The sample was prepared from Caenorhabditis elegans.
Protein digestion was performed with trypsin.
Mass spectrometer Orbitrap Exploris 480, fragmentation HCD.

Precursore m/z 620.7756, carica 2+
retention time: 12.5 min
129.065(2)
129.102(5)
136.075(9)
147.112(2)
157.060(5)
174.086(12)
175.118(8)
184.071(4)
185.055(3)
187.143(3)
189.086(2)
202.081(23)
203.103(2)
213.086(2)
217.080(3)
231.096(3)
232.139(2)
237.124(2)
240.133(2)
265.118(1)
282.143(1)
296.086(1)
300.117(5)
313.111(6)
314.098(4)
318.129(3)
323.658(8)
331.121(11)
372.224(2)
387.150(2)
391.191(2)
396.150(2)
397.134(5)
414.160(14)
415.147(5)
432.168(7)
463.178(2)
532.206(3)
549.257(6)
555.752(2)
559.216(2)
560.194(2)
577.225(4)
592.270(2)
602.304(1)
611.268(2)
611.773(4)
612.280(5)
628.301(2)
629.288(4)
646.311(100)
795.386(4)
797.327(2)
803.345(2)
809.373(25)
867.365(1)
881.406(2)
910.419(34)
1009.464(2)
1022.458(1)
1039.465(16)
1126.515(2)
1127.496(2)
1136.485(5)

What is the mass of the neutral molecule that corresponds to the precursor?
1239.537 Da, obtained as 2 × (m/z − 1.00728).

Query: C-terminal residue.
That is arginine (R).

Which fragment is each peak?
175.118 → y1
391.191 → y3
549.257 → y5
646.311 → y6
323.658 → y6(2+)
809.373 → y7
910.419 → y8
1039.465 → y9
202.081 → b2
331.121 → b3
432.168 → b4
628.301 → y6-18
629.288 → y6-17
184.071 → b2-18
185.055 → b2-17
313.111 → b3-18
314.098 → b3-17
414.160 → b4-18
415.147 → b4-17
577.225 → b5-18
174.086 → a2
611.773 → prec-18(2+)
189.086 → internal TS
203.103 → internal ET-28
213.086 → internal ET-18
217.080 → internal SE
231.096 → internal ET
237.124 → internal TY-28
265.118 → internal TY
300.117 → internal SET-18
318.129 → internal SET
136.075 → immonium Y
612.280 → prec-18(2+) iso1

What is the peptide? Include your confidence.
NSETYPGTSER
Probability correct: 0.99
Lower-ranked matches: none